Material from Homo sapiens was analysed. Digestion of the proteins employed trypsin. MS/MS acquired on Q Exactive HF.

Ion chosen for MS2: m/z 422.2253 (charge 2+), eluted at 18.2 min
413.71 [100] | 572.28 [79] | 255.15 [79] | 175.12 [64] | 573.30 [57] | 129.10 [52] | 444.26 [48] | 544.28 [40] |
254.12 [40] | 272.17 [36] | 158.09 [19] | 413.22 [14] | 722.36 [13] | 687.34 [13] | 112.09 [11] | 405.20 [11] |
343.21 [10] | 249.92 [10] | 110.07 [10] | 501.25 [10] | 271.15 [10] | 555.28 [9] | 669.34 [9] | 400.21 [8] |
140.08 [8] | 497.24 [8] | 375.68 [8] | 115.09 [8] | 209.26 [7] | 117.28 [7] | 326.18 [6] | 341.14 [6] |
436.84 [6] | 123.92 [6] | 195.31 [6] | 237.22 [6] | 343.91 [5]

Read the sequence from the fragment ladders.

The precursor ion (m/z 422.2253, charge 2+) has a neutral mass of 842.436 Da.

y series, C-terminal end first, starting from the mass of water plus a proton (19.018):
y1 175.12: +156.10 = R
y2 272.17: +97.05 = P
y3 343.21: +71.04 = A
y4 444.26: +101.05 = T
y5 573.30: +129.04 = E
From the last y ion to the whole peptide (MH+): 270.14 = possibly N + R

b series (read from the N-terminus; start 1.007, a proton):
b2 271.15: +270.14 = possibly N + R
b4 501.25: +230.10 = possibly E + T, or M + V
b5 572.28: +71.03 = A
b6 669.34: +97.06 = P
MH+ minus water minus the last b ion: 156.09 = R

Reading, N- to C-terminus: [270.14 Da]ETAPR (unresolved stretches are given as masses).

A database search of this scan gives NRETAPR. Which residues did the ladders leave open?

270.14 = NR (calculated 270.144)
Calculated mass 842.436 Da; observed 842.436 Da.

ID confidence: very strong, 99%
Explained peaks: 112.09 is Imm-R-NH3, 158.09 is y1-NH3, 175.12 is y1, 254.12 is b2-NH3, 255.15 is y2-NH3, 271.15 is b2, 272.17 is y2, 326.18 is y3-NH3, 343.21 is y3, 413.22 is precursor-H2O^2, 413.71 is precursor-NH3^2, 444.26 is y4, 501.25 is b4, 544.28 is a5, 555.28 is y5-H2O, 572.28 is b5, 573.30 is y5, 669.34 is b6